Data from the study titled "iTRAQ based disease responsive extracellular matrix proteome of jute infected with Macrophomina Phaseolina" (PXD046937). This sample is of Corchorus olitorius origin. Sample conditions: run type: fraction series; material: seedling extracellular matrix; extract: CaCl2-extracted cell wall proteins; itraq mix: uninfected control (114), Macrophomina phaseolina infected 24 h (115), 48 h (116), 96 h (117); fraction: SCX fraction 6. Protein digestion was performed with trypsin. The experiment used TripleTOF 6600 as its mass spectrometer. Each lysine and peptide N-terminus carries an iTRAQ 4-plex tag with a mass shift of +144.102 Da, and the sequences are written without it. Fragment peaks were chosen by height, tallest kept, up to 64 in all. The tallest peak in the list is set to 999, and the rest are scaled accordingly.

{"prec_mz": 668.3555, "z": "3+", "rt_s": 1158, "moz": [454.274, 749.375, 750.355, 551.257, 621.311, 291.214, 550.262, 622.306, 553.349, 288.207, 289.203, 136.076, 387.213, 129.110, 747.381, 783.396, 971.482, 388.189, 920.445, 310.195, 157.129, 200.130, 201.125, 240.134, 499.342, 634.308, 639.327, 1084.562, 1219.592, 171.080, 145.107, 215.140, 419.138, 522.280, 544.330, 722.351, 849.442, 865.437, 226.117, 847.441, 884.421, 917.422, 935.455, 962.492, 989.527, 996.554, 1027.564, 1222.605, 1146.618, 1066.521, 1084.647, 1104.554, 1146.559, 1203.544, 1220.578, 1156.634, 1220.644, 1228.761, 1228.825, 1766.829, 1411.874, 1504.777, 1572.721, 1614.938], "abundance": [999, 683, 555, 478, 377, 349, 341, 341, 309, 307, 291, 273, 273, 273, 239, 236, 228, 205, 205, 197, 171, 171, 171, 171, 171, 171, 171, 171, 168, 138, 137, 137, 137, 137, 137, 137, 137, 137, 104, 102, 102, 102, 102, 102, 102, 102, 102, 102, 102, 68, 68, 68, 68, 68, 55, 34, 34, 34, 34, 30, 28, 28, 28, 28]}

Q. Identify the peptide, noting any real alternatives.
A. GNAYAQVAISTDDVYK (prob. 99%)

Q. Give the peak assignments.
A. imm. Y 136.08; intact tag 145.11; y1 291.21; b3 387.21; int. STDD 419.14; y2 454.27; a4 522.28; b4 550.26; y3 553.35; b5 621.31; b6 749.38; y5 783.40; y6 884.42; y7 971.48; y8-H2O 1066.52; y8 1084.56; b11 1220.64